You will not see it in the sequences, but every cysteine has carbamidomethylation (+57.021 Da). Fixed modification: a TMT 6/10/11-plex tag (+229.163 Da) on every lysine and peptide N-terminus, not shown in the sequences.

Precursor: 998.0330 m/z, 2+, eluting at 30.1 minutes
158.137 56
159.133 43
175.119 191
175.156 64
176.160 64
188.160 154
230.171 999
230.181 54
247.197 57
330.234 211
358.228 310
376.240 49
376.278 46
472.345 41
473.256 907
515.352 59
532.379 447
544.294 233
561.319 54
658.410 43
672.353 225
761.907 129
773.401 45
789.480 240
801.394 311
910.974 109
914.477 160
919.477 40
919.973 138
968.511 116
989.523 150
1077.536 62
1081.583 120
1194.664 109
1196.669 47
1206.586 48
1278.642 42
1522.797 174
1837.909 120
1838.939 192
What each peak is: 175.119 is y1 | 532.379 is y2 | 789.480 is y5 | 1081.583 is y7 | 1194.664 is y8 | 1522.797 is y11 | 761.907 is y11++ | 358.228 is b1 | 473.256 is b2 | 544.294 is b3 | 672.353 is b4 | 801.394 is b5 | 914.477 is b6 | 1077.536 is b7 | 1206.586 is b8 | 910.974 is b12++ | 515.352 is y2-NH3 | 330.234 is a1 | 773.401 is a5 | 989.523 is precursor-NH3++ | 230.171 is whole tag
Shortlist: {"QDAQELYEAGEKR": "99%"}
Molecular formula: C80[13C]8H141N21[15N]2O29; Monoisotopic mass: 1994.0475 Da; Mass error: +2.0 ppm; Matched intensity: 79%; Bonds covered: 10 of 12; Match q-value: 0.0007; Protein match: Annexin A4 (Anxa4, P97429); Location: 173-185; Organism: Mus musculus; Order taken from the database: A9-E11

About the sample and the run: The sample was taken from Mus musculus. Recorded for this sample: strain: C57BL/6 background; material: tibialis anterior muscle; health: mixed: healthy and Duchenne muscular dystrophy models; time: 80 weeks of age; multiplexed genotypes: wild type, mdx, mdx52 (3 mice each); fraction: IEF fraction 43. Protein digestion was performed with trypsin. MS instrument: Q Exactive | fragmentation: HCD.